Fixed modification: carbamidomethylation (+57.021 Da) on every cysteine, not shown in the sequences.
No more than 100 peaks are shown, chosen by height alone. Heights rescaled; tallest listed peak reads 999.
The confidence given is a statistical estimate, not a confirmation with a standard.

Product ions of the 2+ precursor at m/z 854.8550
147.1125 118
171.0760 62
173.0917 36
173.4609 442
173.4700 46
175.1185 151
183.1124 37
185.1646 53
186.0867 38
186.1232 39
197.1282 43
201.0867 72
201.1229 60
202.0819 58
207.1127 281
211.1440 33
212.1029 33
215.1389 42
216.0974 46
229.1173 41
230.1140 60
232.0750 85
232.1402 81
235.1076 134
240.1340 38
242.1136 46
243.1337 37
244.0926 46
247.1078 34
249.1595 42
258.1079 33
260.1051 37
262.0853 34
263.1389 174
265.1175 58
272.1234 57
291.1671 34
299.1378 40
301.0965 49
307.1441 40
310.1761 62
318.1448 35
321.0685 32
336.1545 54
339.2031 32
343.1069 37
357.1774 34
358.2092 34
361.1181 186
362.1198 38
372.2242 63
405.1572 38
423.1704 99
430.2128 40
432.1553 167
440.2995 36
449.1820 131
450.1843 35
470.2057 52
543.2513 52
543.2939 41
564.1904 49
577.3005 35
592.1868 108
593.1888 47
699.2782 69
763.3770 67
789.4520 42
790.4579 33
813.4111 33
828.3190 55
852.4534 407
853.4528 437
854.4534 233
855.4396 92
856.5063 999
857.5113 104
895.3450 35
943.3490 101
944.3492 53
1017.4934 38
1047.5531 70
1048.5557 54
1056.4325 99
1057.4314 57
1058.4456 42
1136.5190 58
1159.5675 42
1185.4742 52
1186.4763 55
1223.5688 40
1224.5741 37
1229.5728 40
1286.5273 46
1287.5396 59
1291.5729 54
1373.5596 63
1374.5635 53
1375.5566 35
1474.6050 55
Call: AYTSTELDENDCYK (prob. 0.99)
Modifications: only the fixed ones
Calculated monoisotopic mass: 1707.6934 Da
Mass error: +1.2 ppm
Matched intensity: 19%
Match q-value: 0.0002
Fragment annotation: 207.1127 a2; 235.1076 b2; 147.1125 y1; 943.3490 y7; 1056.4325 y8; 699.2782 y5; 1373.5596 y11; 310.1761 y2; 1287.5396 y10+i; 1057.4314 y8+i; 1186.4763 y9+i; 1474.6050 y12; 828.3190 y6; 336.1545 b3; 1374.5635 y11+i; 944.3492 y7+i; 470.2057 y3; 1185.4742 y9; 1286.5273 y10; 1375.5566 y11+2i; 318.1448 b3-18

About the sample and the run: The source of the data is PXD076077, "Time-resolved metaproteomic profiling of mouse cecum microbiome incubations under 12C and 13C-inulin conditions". The protease used was trypsin. Mass spectrometer: Orbitrap Fusion. Fragmentation method: HCD.